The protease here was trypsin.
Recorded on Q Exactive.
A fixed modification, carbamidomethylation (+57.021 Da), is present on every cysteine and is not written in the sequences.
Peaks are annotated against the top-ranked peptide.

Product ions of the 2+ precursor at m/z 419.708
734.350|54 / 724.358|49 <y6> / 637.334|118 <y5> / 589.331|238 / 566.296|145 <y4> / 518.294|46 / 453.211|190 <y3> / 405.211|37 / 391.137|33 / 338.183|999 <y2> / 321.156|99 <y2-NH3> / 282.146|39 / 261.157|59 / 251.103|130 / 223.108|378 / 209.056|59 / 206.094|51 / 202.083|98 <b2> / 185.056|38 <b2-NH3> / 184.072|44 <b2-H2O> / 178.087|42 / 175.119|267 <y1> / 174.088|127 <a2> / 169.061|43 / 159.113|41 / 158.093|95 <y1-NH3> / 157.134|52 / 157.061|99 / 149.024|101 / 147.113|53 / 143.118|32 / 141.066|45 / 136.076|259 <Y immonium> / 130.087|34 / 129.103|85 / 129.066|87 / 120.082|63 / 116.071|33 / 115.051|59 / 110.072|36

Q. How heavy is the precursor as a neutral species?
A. Taking the proton mass 1.00728 off the m/z and then multiplying by 2 gives 837.401 Da.

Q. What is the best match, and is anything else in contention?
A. NSALDYR
Match confidence: very high, 99%

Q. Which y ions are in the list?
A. y1, y2, y3, y4, y5 and y6.

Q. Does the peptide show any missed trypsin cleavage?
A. None present.